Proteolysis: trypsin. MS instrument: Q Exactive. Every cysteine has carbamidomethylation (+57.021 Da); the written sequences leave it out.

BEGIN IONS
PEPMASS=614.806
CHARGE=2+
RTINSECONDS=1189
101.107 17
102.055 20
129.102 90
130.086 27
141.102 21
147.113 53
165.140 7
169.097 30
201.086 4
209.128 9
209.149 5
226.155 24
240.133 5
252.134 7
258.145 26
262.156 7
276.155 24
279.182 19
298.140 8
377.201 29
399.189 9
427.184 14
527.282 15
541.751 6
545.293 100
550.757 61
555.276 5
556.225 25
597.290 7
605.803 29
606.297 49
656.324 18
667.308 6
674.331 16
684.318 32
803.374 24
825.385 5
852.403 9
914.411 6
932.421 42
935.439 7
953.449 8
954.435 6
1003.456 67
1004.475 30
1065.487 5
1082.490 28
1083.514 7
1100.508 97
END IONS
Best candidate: KPAEEEPTAEK
Confidence in the match: 0.99
Lower-ranked matches: none in contention
PTMs: none | Chemical formula: C52H85N13O21 | Matched intensity: 89% | Order taken from the database: P7-A9
Identified fragments: y1 (147.113), y2 (276.155), y5 (545.293), y6 (674.331), y7 (803.374), y8 (932.421), y9 (1003.456), y10 (1100.508), y10^2+ (550.757), b2 (226.155), b5 (555.276), b6 (684.318), b9 (953.449), b10 (1082.490), b10^2+ (541.751), y1-H2O (129.102), y1-NH3 (130.086), y2-H2O (258.145), y5-H2O (527.282), y6-H2O (656.324), y8-H2O (914.411), b2-NH3 (209.128), b3-H2O (279.182), b9-H2O (935.439), b10-NH3 (1065.487), a1 (101.107), prec-H2O^2+ (605.803), prec-NH3^2+ (606.297), internal PA-CO (141.102), internal PA (169.097), internal AE (201.086), internal PAE (298.140), internal EPTA (399.189), internal PAEE (427.184), internal PAEEE (556.225), imm E (102.055)